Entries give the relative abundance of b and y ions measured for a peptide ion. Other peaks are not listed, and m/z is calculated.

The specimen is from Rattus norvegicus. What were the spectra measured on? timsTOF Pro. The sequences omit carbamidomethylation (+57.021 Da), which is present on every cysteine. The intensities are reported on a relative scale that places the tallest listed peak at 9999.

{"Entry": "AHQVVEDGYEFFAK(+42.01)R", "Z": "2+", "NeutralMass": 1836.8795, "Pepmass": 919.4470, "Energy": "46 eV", "ions": [[337.162,9999,"b3"],[535.299,8378,"b5"],[664.341,8236,"b6"],[436.230,5903,"b4"],[345.224,4189,"y2"],[779.368,3952,"b7"],[209.103,3903,"b2"],[710.398,3618,"y5"],[1128.496,3571,"b10"],[416.262,2951,"y3"],[999.453,2856,"b9"],[1663.775,2715,"b14"],[839.441,2571,"y6"],[1629.791,2524,"y13"],[563.330,2475,"y4"],[1174.553,2428,"y9"],[1402.664,2285,"y11"],[836.390,2095,"b8"],[1422.632,1904,"b12"],[1059.526,1428,"y8"],[1275.564,1428,"b11"],[1303.595,1428,"y10"],[1501.732,1047,"y12"],[1002.504,524,"y7"]]}

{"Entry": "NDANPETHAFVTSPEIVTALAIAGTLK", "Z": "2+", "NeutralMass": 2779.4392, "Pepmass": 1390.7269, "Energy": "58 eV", "ions": [[361.245,9999,"y3"],[1297.581,8847,"b12"],[415.157,6923,"b4"],[673.424,6284,"y7"],[879.359,5898,"b8"],[1097.465,5771,"b10"],[950.396,5258,"b9"],[1384.613,4231,"b13"],[1170.746,2563,"y12"],[602.387,1282,"y6"]]}

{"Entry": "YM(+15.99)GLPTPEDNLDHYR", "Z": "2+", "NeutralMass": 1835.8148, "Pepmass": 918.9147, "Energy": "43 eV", "ions": [[368.127,9999,"b3"],[1061.465,3979,"y8"],[817.395,3559,"y6"],[475.241,3247,"y3"],[590.268,2983,"y4"],[481.212,2932,"b4"],[679.312,2566,"b6"],[1356.618,2512,"y11"],[1158.517,1675,"y9"],[1134.477,1466,"b10"]]}

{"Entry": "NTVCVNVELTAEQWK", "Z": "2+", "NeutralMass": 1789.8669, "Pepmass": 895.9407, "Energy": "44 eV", "ions": [[590.293,9999,"y4"],[574.265,8617,"b5"],[461.251,7553,"y3"],[787.377,7338,"b7"],[1004.505,7338,"y8"],[1217.616,6171,"y10"],[1103.573,4787,"y9"],[762.378,4148,"y6"],[916.419,2766,"b8"],[661.330,2234,"y5"],[1476.715,2127,"y12"],[875.462,1064,"y7"]]}

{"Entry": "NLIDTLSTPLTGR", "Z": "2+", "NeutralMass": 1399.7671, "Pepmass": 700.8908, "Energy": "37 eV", "ions": [[341.218,9999,"b3"],[731.405,6801,"y7"],[1173.647,5800,"y11"],[644.373,5268,"y6"],[1060.563,5000,"y10"],[670.377,4599,"b6"],[844.489,4467,"y8"],[456.245,3466,"b4"],[945.536,3466,"y9"],[543.325,1800,"y5"],[557.293,1267,"b5"],[757.409,800,"b7"],[232.140,600,"y2"]]}

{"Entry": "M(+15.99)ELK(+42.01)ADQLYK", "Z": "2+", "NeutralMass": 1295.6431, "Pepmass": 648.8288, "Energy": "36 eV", "ions": [[737.383,9999,"y6"],[907.488,5595,"y7"],[310.176,4880,"y2"],[277.085,4785,"b2"],[551.319,4736,"y4"],[423.260,4641,"y3"],[560.275,4211,"b4"],[746.339,3684,"b6"],[874.398,3110,"b7"],[666.346,2966,"y5"],[390.169,2632,"b3"],[631.312,2248,"b5"],[1020.572,2201,"y8"],[987.482,2153,"b8"],[1149.615,526,"y9"]]}

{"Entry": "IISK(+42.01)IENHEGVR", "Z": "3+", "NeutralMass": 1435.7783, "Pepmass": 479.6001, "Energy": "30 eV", "ions": [[840.396,9999,"y7"],[605.812,9823,"y10^2+"],[562.296,7299,"y9^2+"],[711.353,6240,"y6"],[477.244,5175,"y8^2+"],[331.209,4733,"y3"],[662.354,4248,"y11^2+"],[299.159,3894,"y5^2+"],[460.251,3318,"y4"],[953.480,3274,"y8"],[484.313,3054,"b4"],[553.796,2434,"b9^2+"],[489.274,2389,"b8^2+"],[597.310,2301,"y5"],[1210.617,2212,"y10"],[274.187,1814,"y2"],[1123.585,1814,"y9"]]}

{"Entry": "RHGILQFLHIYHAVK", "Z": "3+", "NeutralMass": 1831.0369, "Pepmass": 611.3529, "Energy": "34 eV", "ions": [[793.939,9999,"b13^2+"],[353.211,9008,"b6^2+"],[434.245,8012,"y7^2+"],[551.817,7948,"b9^2+"],[617.341,6752,"y5"],[426.746,6025,"b7^2+"],[758.420,5829,"b12^2+"],[246.181,5761,"y2"],[464.273,5761,"b4"],[608.359,5561,"b10^2+"],[689.891,5497,"b11^2+"],[490.787,5429,"y8^2+"],[483.288,4768,"b8^2+"],[564.322,4172,"y9^2+"],[980.568,4172,"y8"],[317.218,4040,"y3"],[705.415,4040,"b6"],[730.425,3974,"y6"],[577.357,3774,"b5"],[867.484,3642,"y7"],[965.568,3444,"b8"],[1102.627,3444,"b9"],[852.484,3178,"b7"],[843.473,2981,"b14^2+"],[454.277,1920,"y4"],[1127.636,1788,"y9"]]}

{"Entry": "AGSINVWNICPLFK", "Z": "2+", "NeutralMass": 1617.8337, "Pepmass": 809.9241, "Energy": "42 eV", "ions": [[329.182,9999,"b4"],[443.225,6064,"b5"],[777.433,5737,"y6"],[542.293,4589,"b6"],[842.416,4016,"b8"],[1290.666,3935,"y10"],[891.476,3442,"y7"],[664.349,2295,"y5"],[504.318,1803,"y4"],[955.500,1721,"b9"],[1077.555,901,"y8"]]}

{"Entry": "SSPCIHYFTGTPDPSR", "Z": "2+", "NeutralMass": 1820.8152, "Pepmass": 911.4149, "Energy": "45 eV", "ions": [[432.155,9999,"b4"],[359.204,8373,"y3"],[545.239,6279,"b5"],[977.469,5580,"y9"],[729.353,5463,"y7"],[830.400,5000,"y8"],[992.429,4650,"b8"],[1140.532,3838,"y10"],[672.331,3720,"y6"],[682.298,2441,"b6"]]}